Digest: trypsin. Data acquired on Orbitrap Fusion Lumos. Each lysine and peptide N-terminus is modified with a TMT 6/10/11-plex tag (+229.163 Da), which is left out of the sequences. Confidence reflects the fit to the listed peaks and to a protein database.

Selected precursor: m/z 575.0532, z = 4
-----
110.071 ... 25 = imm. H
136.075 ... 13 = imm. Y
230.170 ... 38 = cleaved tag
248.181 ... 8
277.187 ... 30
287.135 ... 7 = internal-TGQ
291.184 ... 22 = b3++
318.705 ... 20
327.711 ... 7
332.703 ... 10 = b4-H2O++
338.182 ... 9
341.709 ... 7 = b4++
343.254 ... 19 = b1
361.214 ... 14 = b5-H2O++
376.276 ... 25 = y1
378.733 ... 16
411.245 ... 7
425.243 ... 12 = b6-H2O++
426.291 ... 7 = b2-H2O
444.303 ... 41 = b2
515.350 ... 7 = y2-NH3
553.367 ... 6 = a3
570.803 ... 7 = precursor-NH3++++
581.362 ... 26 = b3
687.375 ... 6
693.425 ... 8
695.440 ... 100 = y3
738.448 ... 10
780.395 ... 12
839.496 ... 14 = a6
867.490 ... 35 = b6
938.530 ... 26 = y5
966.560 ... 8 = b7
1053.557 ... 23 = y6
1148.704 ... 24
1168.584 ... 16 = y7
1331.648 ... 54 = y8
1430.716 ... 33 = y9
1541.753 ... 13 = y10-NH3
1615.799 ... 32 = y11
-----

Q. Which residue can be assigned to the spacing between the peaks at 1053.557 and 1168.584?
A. They sit 115.027 apart, and that matches aspartate (D) (residue mass 115.027).

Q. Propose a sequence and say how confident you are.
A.
1. ITHTGQVYDDQDYRK: 99%

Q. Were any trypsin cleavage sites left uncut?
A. Cleavage was missed after R14, for a total of 1.

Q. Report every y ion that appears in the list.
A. y1, y3, y5, y6, y7, y8, y9 and y11.